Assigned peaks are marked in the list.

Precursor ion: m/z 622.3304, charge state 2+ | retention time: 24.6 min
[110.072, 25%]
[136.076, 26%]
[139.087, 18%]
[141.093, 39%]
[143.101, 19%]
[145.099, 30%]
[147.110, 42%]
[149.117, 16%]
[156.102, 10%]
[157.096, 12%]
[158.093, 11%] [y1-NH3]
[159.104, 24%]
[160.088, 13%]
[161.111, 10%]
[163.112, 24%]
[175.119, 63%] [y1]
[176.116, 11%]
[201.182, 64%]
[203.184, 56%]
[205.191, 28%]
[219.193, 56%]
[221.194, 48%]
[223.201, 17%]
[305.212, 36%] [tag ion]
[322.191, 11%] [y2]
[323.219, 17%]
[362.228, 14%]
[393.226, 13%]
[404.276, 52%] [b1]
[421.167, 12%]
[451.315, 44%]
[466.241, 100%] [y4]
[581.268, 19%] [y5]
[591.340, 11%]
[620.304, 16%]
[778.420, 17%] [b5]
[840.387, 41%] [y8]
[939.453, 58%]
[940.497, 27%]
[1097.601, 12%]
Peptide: [+304.2054]-VSTAN[+0.9840]GSFR (confidence 0.99)
Modifications: an iTRAQ 8-plex tag on the N-terminus and deamidation on N5
Chemical formula: C46[13C]7H86N15[15N]O18
Calculated monoisotopic mass: 1242.6511 Da
Precursor error: -3.9 ppm
Intensity explained: 30%
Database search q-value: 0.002
Protein match: Phosphatidylinositol-specific phospholipase C X domain-containing protein (C7M84_007820, A0A3R7PG65)
Position in protein: 83-91
Residues the ladder does not order: S2-A4, G6-S7

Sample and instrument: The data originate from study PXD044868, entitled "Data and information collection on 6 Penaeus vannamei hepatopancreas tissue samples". Sample organism: Penaeus vannamei. The sample: material: hepatopancreas; treatment: white spot syndrome virus infection; time: 12 h post infection. Protein cleavage by trypsin. Acquisition was done on Q Exactive HF.